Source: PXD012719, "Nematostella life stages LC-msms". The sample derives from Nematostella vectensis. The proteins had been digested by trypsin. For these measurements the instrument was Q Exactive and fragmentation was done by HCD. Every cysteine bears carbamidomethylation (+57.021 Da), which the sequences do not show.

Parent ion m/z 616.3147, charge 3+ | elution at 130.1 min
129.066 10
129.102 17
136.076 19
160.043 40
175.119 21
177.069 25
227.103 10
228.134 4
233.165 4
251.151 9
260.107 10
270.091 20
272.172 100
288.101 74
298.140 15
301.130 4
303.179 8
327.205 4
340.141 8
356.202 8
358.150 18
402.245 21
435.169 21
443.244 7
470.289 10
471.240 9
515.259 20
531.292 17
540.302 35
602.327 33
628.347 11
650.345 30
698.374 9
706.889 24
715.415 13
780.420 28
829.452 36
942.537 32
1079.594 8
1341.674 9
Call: (fo)-MQFLGYHLNIAEVGAR - 0.90
PTMs: formylation on the N-terminus
Formula: C83H127N23O23S
Precursor mass error: +1.5 ppm
Bonds covered: 13 of 15
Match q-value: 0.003
Order taken from the database: G5-Y6, G14-A15
Marked peaks: {"129.066": "GA internal", "136.076": "imm(Y)", "160.043": "b(1)", "175.119": "y(1)", "228.134": "LN internal", "251.151": "HL internal", "260.107": "a(2)", "270.091": "b(2)-H2O", "288.101": "b(2)", "301.130": "YH internal", "303.179": "y(3)", "358.150": "GYH internal", "402.245": "y(4)", "435.169": "b(3)", "531.292": "y(5)", "540.302": "y(10)^2+", "602.327": "y(6)", "650.345": "y(12)^2+", "706.889": "y(13)^2+", "715.415": "y(7)", "780.420": "y(14)^2+", "829.452": "y(8)", "942.537": "y(9)", "1079.594": "y(10)"}